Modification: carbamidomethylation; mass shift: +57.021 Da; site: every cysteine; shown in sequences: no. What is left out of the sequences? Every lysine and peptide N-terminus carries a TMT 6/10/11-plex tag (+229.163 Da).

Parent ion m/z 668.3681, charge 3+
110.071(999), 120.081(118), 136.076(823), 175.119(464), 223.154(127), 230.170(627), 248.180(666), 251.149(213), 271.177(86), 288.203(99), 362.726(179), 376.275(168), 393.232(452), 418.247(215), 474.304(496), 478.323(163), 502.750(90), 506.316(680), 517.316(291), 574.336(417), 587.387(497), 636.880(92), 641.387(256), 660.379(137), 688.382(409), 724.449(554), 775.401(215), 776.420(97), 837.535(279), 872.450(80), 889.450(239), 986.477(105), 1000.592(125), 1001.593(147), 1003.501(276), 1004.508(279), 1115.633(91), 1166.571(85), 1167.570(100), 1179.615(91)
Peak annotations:
* 175.119 = y1 +R
* 288.203 = y2 +L
* 474.304 = y4 +SV
* 587.387 = y5 +L
* 724.449 = y6 +H
* 362.726 = y6^2
* 837.535 = y7 +L
* 1000.592 = y8 +Y
* 418.247 = b2 +ST
* 517.316 = b3 +V
* 574.336 = b4 +G
* 688.382 = b5 +N
* 775.401 = b6 +S
* 889.450 = b7 +N
* 1003.501 = b8 +N
* 1166.571 = b9 +Y
* 271.177 = y2-NH3
* 986.477 = b8-NH3
* 223.154 = int. LH-CO
* 251.149 = int. LH
* 110.071 = Imm-H
* 136.076 = Imm-Y
* 230.170 = intact tag
* 1001.593 = y8 13C
* 1004.508 = b8 13C
* 1167.570 = b9 13C
ID: STVGNSNNYLHLSVLR [99%]
Mods: only the fixed ones
Theoretical neutral mass: 2002.0799 Da
Mass error: +1.3 ppm
Backbone bonds with an ion: 13 of 15
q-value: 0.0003
From protein: Complement C3 (C3, P01024)
Precursor neutral mass: 2002.082 Da
Peptide ends: one end was not made by the enzyme
Residues the ladder does not order: S1-T2, S13-V14

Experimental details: Derived from Homo sapiens. Recorded for this sample: material: vitreous humor. For digestion, trypsin was used. Precursors were fragmented using HCD; instrument: Orbitrap Exploris 480.